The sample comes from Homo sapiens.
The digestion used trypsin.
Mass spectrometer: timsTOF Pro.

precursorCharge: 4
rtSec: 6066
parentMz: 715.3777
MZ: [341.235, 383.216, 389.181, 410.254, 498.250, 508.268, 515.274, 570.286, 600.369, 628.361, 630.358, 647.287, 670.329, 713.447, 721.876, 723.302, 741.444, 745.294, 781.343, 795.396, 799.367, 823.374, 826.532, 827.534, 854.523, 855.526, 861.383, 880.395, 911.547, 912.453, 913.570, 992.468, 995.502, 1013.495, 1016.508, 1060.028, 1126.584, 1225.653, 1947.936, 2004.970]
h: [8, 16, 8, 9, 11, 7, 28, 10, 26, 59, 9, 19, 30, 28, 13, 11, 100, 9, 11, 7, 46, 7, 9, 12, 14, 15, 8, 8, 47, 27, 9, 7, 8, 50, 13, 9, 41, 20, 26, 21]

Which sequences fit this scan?
RALC[Propionamide]LLLGPDFFTDVITIETADHAR
Estimated probability: 99%

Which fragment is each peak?
341.235 is b3, 383.216 is y3, 498.250 is y4, 515.274 is b4, 600.369 is a5, 628.361 is b5, 670.329 is y6, 713.447 is a6, 723.302 is int(PDFFTD), 741.444 is b6, 799.367 is y7, 826.532 is a7, 854.523 is b7, 855.526 is b7 13C, 911.547 is b8, 912.453 is y8, 995.502 is y9-18, 1013.495 is y9, 1126.584 is y10, 1225.653 is y11, 1947.936 is y17, 2004.970 is y18

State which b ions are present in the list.
b3, b4, b5, b6, b7 and b8.